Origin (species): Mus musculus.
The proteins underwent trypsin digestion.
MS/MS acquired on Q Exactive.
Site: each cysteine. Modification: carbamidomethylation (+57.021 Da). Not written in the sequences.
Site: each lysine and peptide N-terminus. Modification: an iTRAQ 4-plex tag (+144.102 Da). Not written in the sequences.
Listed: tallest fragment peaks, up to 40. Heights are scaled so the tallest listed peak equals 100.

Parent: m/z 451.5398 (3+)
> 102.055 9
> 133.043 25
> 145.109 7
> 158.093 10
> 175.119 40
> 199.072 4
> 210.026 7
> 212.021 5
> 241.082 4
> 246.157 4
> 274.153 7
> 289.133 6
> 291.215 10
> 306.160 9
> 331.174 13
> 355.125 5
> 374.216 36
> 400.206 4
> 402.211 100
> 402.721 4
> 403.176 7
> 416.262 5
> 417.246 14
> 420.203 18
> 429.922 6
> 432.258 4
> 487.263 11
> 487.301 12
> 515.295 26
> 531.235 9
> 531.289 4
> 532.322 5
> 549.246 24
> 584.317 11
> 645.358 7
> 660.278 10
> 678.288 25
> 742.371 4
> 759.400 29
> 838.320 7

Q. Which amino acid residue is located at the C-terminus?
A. That is arginine (R).

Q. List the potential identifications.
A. EGALCEENMR (0.99)

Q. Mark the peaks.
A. 175.119 is y1; 306.160 is y2; 420.203 is y3; 549.246 is y4; 678.288 is y5; 838.320 is y6; 274.153 is b1; 331.174 is b2; 402.211 is b3; 515.295 is b4; 158.093 is y1-NH3; 289.133 is y2-NH3; 403.176 is y3-NH3; 531.235 is y4-H2O; 660.278 is y5-H2O; 246.157 is a1; 374.216 is a3; 487.301 is a4; 102.055 is imm(E); 133.043 is imm(C(cam)); 145.109 is cleaved tag

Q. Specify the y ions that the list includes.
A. y1, y2, y3, y4, y5 and y6.

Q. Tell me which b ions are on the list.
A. b1, b2, b3 and b4.

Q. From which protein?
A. Elongation factor 2 (Eef2, P58252), residues 689 to 698.

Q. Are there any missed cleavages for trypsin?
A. Missed cleavages: none.